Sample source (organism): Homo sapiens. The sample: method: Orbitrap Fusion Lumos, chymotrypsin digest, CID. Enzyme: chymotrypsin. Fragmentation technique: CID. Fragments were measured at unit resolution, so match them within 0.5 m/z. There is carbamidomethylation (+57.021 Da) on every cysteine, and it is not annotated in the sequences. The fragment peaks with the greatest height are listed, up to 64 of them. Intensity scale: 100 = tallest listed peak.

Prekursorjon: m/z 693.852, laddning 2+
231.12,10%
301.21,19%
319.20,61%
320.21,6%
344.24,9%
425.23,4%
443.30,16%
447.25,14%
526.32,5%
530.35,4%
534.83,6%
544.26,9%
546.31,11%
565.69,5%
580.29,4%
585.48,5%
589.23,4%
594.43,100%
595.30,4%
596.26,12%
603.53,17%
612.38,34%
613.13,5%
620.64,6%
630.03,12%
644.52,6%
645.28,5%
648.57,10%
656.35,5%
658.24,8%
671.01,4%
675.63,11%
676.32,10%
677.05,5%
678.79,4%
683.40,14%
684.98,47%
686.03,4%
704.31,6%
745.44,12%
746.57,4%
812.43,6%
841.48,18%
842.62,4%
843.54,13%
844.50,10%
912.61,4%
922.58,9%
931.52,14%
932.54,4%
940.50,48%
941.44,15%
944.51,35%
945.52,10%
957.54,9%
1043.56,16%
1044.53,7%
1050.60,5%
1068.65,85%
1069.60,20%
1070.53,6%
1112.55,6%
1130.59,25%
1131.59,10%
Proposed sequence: AGKSVTCHVKHY - secure, 99%
Modifications: only the fixed ones
Chemical formula: C60H95N19O17S
Monoisotopic mass: 1385.6874 Da
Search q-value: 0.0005
Protein's organism: Homo sapiens
Neutral mass: 1385.689 Da
Matched peaks: {"1068.65": "b10", "319.20": "y2", "940.50": "b9", "684.98": "p-H2O++", "944.51": "y7", "1130.59": "y9", "1069.60": "b10 iso1", "301.21": "y2-H2O", "841.48": "b8", "603.53": "b11++", "443.30": "b5", "1043.56": "y8", "941.44": "b9 iso1", "447.25": "y3", "683.40": "y5", "843.54": "y6", "630.03": "y10++", "546.31": "y4", "945.52": "y7 iso1", "1131.59": "y9 iso1", "544.26": "b6", "344.24": "b4", "922.58": "b9-H2O", "1044.53": "y8 iso1", "534.83": "b10++", "1112.55": "y9-H2O", "704.31": "b7", "1050.60": "b10-H2O", "526.32": "b6-H2O", "842.62": "b8 iso1", "425.23": "b5-H2O", "912.61": "a9"}